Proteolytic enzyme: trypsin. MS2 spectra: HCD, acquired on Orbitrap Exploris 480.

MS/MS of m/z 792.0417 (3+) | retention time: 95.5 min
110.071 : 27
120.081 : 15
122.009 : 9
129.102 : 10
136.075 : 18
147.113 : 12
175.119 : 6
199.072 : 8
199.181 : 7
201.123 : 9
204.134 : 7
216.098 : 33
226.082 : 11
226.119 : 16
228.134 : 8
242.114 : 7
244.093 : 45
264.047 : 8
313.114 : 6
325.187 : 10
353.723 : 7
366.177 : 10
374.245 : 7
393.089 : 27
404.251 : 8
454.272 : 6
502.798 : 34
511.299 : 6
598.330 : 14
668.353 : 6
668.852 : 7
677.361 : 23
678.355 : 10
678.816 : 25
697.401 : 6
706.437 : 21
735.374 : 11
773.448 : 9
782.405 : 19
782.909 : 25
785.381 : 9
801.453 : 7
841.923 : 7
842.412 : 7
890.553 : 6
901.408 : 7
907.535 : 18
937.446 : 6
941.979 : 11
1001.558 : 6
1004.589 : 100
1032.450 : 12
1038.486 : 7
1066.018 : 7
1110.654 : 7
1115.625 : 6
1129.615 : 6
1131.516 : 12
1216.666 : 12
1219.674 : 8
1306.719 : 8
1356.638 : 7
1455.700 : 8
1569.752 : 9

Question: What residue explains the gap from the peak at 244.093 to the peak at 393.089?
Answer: The gap is 148.996, which matches cysteine (C) with methylthio (MMTS) blocking, residue mass 148.997.

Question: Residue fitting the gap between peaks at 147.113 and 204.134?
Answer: It works out to 57.021, which fits glycine (G) (residue mass 57.021).

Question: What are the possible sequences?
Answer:
- NEC[Methylthio]VSLINC[Methylthio]SSQPPLVSHGIGK - 0.99

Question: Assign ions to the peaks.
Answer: 1004.589 = y_10, 244.093 = b_2, 502.798 = y_10(2+), 216.098 = a_2, 110.071 = immonium H, 393.089 = b_3, 907.535 = y_9, 226.119 = internal QP, 598.330 = y_6, 147.113 = y_1, 941.979 = y_18(2+), 226.082 = b_2-H2O, 129.102 = y_1-H2O, 785.381 = y_15(2+), 1569.752 = y_15, 201.123 = internal SL, 1219.674 = y_12, 1306.719 = y_13, 1455.700 = y_14, 264.047 = internal NC[Methylthio], 228.134 = internal IN, 1066.018 = y_20(2+), 204.134 = y_2, 841.923 = y_16(2+), 697.401 = y_7, 1115.625 = y_11-NH3, 511.299 = y_5, 454.272 = y_9(2+)